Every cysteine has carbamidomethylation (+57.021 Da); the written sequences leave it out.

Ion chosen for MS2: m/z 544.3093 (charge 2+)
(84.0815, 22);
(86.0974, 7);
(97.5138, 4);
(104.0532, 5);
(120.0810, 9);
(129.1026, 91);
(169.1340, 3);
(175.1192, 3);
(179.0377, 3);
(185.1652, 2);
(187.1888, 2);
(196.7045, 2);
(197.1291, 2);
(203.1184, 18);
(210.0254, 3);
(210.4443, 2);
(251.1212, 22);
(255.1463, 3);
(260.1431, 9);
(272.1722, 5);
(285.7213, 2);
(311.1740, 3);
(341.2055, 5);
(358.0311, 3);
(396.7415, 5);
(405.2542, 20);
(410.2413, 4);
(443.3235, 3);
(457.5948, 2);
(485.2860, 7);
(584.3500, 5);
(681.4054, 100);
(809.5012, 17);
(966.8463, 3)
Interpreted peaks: 175.1192 -> y1 +R | 272.1722 -> y2 +P | 485.2860 -> y4 +NV | 584.3500 -> y5 +V | 681.4054 -> y6 +P | 341.2055 -> y6^2+ | 809.5012 -> y7 +K | 405.2542 -> y7^2+ | 255.1463 -> y2-17 | 396.7415 -> y7-17^2+ | 251.1212 -> a2 | 169.1340 -> int(PV-28) | 197.1291 -> int(PV) | 260.1431 -> int(MK) | 311.1740 -> int(PVN) | 410.2413 -> int(PVNV) | 84.0815 -> immonium K-17 | 104.0532 -> immonium M | 120.0810 -> immonium F
Candidate: FMKPVNVPR (0.99)
Modified residues: none
Calculated monoisotopic mass: 1086.6008 Da
Precursor mass error: +3.0 ppm
Share of listed intensity explained: 63%
Cleavages seen: 6 of 8
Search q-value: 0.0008
Order taken from the database: F1-M2, N6-V7

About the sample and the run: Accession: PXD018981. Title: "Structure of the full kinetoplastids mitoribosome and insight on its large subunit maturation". The study covers Leishmania tarentolae and Trypanosoma cruzi cruzi. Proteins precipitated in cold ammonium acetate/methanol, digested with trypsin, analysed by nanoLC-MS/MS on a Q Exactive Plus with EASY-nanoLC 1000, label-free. Protein digestion was performed with trypsin.